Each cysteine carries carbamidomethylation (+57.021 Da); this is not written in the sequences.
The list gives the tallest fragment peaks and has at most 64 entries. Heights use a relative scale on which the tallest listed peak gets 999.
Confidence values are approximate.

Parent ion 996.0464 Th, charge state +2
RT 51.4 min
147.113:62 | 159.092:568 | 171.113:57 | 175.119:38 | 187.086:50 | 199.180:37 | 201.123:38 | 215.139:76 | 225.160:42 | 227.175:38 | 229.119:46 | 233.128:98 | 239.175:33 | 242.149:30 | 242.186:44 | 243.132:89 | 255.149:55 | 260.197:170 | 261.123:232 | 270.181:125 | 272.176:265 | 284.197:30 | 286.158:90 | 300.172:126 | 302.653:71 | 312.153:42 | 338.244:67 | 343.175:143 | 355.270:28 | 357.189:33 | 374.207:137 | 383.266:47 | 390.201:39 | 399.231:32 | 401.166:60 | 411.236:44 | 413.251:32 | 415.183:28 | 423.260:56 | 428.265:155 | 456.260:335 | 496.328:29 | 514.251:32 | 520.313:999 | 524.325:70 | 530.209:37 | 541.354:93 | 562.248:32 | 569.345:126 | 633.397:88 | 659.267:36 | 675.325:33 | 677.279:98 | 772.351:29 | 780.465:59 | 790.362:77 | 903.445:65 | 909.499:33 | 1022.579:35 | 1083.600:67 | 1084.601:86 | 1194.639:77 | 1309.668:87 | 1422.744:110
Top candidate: LGVWILDGDLEFIPYLK 0.99
Chemical formula: C98H147N19O25; Mass error: -1.7 ppm; Intensity explained: 74%; Bond coverage: 12 of 16; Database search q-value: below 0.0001; Protein match: Dynein light intermediate chain (EmuJ_000071800, A0A087VXH1); Observed mass: 1990.078 Da; Order taken from the database: L1-G2, G8-E11
Peak identities:
  520.313 y4
  159.092 Imm-W
  456.260 b4
  272.176 int WI-CO
  261.123 int PY
  260.197 y2
  428.265 a4
  343.175 int GVW
  374.207 int IPY
  569.345 b5
  300.172 int WI
  270.181 b3
  1422.744 y12
  233.128 int PY-CO
  243.132 int LE
  633.397 y5
  1309.668 y11
  1194.639 y10
  215.139 int LE-CO
  147.113 y1
  401.166 int LDGD
  780.465 y6
  171.113 b2
  423.260 y3
  229.119 int LD
  242.186 a3
  390.201 int LEF
  201.123 int LD-CO
  227.175 int IL
  199.180 int IL-CO
  413.251 int WIL
  415.183 int GDLE

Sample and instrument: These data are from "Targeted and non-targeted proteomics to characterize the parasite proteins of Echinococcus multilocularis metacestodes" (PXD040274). The sample under study is from Echinococcus multilocularis. Recorded for this sample: material: metacestode vesicle tissue; method: nanoLC C18, Q Exactive, data-dependent label-free. The sample was digested using trypsin. Fragmentation = HCD.